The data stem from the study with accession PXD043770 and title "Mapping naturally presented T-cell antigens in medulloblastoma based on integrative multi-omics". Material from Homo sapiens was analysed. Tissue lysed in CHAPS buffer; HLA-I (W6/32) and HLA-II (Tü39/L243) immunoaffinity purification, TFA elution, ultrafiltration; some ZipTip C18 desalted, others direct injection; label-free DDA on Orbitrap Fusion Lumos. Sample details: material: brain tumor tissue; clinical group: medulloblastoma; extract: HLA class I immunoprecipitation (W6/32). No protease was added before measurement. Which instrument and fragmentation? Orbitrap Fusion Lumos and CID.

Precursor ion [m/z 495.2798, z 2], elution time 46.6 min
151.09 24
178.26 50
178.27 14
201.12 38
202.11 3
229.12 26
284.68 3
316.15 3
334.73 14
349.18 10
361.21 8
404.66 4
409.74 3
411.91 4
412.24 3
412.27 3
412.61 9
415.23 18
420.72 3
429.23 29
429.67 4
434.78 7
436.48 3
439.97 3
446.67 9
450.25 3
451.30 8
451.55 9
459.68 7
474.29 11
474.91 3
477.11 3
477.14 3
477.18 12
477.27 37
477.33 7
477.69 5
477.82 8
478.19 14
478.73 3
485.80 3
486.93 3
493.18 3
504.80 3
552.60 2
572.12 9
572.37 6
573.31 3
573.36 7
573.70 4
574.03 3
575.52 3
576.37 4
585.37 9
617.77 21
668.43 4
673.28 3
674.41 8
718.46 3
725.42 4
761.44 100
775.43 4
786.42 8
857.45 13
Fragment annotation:
361.21: y3
474.29: y4
573.36: y5
674.41: y6
761.44: y7
229.12: b2
316.15: b3
201.12: a2
Hits:
1. DISTVIVDK, 99%
Formula: C43H76N10O16; Monoisotopic mass: 988.5441 Da; Intensity explained: 31%; Bonds covered: 5 of 8; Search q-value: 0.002; Measured neutral mass: 988.545 Da; Order not shown by the fragments: D1-I2, V7-K9